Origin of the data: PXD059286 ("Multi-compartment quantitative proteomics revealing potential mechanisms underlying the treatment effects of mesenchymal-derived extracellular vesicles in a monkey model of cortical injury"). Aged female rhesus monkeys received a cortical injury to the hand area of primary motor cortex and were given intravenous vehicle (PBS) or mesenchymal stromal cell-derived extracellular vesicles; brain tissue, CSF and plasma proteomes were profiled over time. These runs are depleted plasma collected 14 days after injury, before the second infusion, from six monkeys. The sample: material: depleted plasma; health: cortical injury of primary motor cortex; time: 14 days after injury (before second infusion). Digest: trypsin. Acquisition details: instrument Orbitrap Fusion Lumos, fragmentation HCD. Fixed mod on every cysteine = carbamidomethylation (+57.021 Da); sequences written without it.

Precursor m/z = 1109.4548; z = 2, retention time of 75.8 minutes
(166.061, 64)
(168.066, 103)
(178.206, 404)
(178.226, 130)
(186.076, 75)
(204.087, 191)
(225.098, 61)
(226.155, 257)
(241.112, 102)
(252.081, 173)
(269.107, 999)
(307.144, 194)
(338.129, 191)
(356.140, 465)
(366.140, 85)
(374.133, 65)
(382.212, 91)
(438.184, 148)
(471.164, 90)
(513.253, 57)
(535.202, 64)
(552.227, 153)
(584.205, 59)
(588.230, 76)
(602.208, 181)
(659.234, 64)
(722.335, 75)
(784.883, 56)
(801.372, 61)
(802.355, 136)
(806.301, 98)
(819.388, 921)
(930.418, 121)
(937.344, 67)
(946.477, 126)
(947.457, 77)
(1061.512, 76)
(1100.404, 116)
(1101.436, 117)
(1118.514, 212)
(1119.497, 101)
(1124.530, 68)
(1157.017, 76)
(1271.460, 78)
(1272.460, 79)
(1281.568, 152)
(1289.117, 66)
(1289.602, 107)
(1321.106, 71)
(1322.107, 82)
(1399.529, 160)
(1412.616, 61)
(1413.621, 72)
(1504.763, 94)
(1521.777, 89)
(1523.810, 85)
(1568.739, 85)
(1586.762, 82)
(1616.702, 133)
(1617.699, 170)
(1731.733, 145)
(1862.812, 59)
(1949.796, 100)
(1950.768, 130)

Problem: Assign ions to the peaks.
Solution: 225.098: internal-HS, 241.112: a2, 269.107: b2, 307.144: y2, 338.129: b3-H2O, 356.140: b3, 382.212: internal-PGLN, 438.184: y3, 471.164: internal-HSMN[+0.9840], 513.253: internal-PGLNM, 535.202: y4-NH3, 552.227: y4, 584.205: b5-H2O, 602.208: b5, 659.234: b6, 722.335: y6, 802.355: y7-NH3, 806.301: b7, 819.388: y7, 930.418: y8-NH3, 937.344: b8, 947.457: y8, 1100.404: b9, 1118.514: y10, 1271.460: b11, 1272.460: b11 M+1, 1281.568: y11, 1399.529: b12, 1412.616: y12, 1413.621: y12 M+1, 1616.702: y14, 1617.699: y14 M+1, 1731.733: y15, 1949.796: y17

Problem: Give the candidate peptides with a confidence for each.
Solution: MHSMN[+0.9840]GFMYGNQPGLNMCK (99%)

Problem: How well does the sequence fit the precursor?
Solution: Expected m/z 1109.4540; deviation +0.7 ppm.

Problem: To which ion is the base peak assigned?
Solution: m/z 269.107 represents b2, namely the first 2 residues (MH), charge 1+.

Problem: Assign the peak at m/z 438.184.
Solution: The peak at m/z 438.184 is the ion y3, which here means the last 3 residues (MCK), charge 1+.

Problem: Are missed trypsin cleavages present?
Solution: It has none.